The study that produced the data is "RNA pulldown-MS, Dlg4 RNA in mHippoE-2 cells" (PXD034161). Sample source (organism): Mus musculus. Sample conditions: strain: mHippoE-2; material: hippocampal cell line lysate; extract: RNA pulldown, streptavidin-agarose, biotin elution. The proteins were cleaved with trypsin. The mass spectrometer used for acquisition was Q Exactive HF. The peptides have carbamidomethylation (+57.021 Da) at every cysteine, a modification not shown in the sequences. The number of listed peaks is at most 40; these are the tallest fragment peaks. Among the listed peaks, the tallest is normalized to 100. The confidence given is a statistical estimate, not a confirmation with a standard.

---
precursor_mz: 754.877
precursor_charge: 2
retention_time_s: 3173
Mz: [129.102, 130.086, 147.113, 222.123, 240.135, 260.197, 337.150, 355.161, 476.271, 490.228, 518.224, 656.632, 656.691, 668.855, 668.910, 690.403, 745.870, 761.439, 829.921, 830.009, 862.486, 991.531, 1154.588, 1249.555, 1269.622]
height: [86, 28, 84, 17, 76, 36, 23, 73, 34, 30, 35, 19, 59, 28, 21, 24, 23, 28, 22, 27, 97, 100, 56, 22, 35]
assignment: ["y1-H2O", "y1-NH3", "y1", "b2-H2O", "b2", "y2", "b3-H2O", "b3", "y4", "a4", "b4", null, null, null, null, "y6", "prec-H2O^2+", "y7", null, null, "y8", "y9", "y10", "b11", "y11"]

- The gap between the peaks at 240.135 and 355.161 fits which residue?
  Observed 115.026, residue mass 115.027, matched to aspartate (D).

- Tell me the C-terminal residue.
  Lysine, written K.

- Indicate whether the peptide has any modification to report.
  Yes. Present: cyclisation to pyroglutamate on the N-terminus.

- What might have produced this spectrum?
  (-17.03)-QKDYETATLSEIK
Match probability: 99%